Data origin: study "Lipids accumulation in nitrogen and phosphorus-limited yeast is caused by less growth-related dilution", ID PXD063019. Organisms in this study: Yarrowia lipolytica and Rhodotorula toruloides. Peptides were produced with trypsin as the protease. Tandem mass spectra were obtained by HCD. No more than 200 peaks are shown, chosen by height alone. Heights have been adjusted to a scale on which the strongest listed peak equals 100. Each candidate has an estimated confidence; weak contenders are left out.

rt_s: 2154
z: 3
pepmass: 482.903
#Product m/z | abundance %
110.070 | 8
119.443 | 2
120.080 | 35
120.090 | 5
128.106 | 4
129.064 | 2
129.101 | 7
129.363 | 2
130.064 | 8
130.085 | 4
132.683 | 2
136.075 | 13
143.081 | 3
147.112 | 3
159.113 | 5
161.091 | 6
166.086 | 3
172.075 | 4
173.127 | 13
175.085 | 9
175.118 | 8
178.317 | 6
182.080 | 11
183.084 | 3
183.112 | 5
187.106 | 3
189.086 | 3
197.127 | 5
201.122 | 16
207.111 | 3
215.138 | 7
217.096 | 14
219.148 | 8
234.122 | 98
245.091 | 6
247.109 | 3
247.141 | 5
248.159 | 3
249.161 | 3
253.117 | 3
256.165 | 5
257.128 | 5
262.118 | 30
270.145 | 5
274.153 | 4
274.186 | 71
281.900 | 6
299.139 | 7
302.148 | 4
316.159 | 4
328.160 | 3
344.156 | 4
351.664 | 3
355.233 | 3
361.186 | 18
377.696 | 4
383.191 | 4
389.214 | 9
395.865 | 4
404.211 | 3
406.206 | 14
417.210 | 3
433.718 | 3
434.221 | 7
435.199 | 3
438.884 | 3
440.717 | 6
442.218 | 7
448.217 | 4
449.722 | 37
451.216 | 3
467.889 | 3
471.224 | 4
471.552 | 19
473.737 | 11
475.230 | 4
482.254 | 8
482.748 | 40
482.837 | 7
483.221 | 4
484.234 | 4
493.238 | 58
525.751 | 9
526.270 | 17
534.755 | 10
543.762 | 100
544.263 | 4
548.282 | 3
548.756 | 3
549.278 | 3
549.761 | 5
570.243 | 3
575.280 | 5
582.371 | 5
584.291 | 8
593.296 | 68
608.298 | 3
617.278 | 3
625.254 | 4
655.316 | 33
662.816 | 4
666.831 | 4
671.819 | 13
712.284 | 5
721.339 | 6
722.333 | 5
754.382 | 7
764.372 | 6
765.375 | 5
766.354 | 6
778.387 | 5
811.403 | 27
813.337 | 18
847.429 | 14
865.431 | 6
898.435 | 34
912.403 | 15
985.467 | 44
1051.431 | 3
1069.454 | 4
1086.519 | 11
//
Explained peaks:
175.118,y(1) +R
274.186,y(2) +V
389.214,y(3) +D
526.270,y(4) +H
655.316,y(5) +E
328.160,y(5)++
754.382,y(6) +V
377.696,y(6)++
811.403,y(7) +G
406.206,y(7)++
898.435,y(8) +S
449.722,y(8)++
985.467,y(9) +S
493.238,y(9)++
1086.519,y(10) +T
543.762,y(10)++
593.296,y(11)++ +V
395.865,y(11)+++
666.831,y(12)++ +F
262.118,b(2) +NF
361.186,b(3) +V
440.717,y(8)-H2O++
534.755,y(10)-H2O++
584.291,y(11)-H2O++
245.091,b(2)-NH3
344.156,b(3)-NH3
234.122,a(2)
161.091,TS-CO internal
173.127,VT-CO internal
183.112,VT-H2O internal
189.086,TS internal
201.122,VT internal
219.148,FV-CO internal
247.141,FV internal
110.070,imm H
120.080,imm F
544.263,y(10)++ iso1
Putative peptide: NFVTSSGVEHDVR
ID confidence: 0.99
Could also be: none close
PTMs: none; Chemical formula: C61H95N19O22; Monoisotopic mass: 1445.6899 Da; Intensity explained: 63%; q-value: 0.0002; Residues the ladder does not order: none